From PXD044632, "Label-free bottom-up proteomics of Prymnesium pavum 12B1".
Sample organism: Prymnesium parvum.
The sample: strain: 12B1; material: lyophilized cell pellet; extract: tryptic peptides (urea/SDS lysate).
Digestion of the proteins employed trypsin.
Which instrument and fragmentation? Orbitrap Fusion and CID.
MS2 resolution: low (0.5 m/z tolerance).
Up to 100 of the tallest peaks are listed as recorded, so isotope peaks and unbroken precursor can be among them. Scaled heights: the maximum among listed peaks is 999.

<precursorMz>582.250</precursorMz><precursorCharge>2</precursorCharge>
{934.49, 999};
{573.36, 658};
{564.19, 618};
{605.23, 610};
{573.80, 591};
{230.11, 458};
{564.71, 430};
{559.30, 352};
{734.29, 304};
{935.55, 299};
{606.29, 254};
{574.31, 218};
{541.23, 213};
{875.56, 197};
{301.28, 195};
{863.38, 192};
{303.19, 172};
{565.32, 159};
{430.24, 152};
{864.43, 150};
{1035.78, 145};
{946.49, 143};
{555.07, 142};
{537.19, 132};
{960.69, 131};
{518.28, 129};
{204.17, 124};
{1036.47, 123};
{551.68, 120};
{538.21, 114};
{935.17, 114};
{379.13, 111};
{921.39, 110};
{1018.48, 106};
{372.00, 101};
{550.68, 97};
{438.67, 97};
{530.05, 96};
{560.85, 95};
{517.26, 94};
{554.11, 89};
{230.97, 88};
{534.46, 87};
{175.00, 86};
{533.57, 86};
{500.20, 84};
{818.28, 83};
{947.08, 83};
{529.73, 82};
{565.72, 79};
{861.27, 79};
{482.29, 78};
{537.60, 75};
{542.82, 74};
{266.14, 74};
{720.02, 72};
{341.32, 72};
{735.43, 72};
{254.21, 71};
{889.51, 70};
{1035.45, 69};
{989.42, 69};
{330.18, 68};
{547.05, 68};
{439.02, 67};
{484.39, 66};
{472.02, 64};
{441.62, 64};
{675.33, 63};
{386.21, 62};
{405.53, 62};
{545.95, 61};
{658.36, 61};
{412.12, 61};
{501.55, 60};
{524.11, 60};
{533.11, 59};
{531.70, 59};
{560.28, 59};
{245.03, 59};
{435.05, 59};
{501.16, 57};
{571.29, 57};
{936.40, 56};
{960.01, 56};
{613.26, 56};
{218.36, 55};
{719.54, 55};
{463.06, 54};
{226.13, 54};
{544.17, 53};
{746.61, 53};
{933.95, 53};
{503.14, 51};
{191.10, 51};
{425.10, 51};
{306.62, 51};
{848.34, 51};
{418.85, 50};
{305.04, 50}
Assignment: TQAEEPEGM[Oxidation]R
Estimated probability: 0.99
PTMs: oxidation on M9
Monoisotopic mass: 1162.4925 Da
Intensity explained: 37%
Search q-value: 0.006
Protein match: MIR domain-containing protein (AB1Y20_000761, A0AB34K5R9)
Protein positions: 1675-1684
Taxon: Prymnesium parvum
Residues the ladder does not order: T1-Q2, P6-E7, G8-M9
Peaks accounted for: y3 379.13, y5 605.23, y5 2+ 303.19, y6 734.29, y7 863.38, y8 934.49, b2 230.11, b3 301.28, b4 430.24, b5 559.30, b9 989.42, b4-H2O 412.12, b5-H2O 541.23, precursor-H2O 2+ 573.36, b5 13C 560.28, y5 13C 606.29, y6 13C 735.43